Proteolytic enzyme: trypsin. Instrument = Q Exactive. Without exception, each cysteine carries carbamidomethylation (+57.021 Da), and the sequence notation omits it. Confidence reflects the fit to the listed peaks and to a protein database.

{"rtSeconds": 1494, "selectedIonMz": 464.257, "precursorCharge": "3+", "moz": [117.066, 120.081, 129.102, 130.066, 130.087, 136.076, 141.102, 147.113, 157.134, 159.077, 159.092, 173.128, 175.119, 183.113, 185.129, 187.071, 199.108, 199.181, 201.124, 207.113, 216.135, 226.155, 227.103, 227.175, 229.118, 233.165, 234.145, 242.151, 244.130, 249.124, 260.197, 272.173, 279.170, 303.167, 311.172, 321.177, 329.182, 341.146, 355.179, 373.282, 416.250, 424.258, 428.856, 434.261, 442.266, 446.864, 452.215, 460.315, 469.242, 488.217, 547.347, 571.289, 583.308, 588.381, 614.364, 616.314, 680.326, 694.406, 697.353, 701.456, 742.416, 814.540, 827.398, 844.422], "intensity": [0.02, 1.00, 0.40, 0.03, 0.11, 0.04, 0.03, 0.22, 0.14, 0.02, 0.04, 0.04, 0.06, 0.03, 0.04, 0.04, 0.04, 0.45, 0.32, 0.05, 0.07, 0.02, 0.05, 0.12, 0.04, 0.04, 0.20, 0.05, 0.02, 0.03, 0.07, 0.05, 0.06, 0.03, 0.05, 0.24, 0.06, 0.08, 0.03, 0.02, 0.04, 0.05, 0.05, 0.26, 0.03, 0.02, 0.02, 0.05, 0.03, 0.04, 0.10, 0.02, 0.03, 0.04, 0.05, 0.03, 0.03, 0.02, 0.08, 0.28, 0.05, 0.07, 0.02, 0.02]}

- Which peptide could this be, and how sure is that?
  - DLKPENFLLSSK	99%

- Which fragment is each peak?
  imm. F	120.08
y1-H2O	129.10
y1-NH3	130.09
y1	147.11
internal-PE-CO	199.11
internal-LL-CO	199.18
a2	201.12
y2-H2O	216.14
internal-KP	226.16
internal-PE	227.10
internal-LL	227.18
b2	229.12
y2	234.15
y3-H2O	303.17
y3	321.18
internal-PEN	341.15
y4-H2O	416.25
y4	434.26
internal-KPEN	469.24
internal-PENF	488.22
y5	547.35
b5	583.31
b6-NH3	680.33
b6	697.35
b7-NH3	827.40
b7	844.42

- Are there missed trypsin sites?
  Zero missed sites.

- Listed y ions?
  y1, y2, y3, y4 and y5.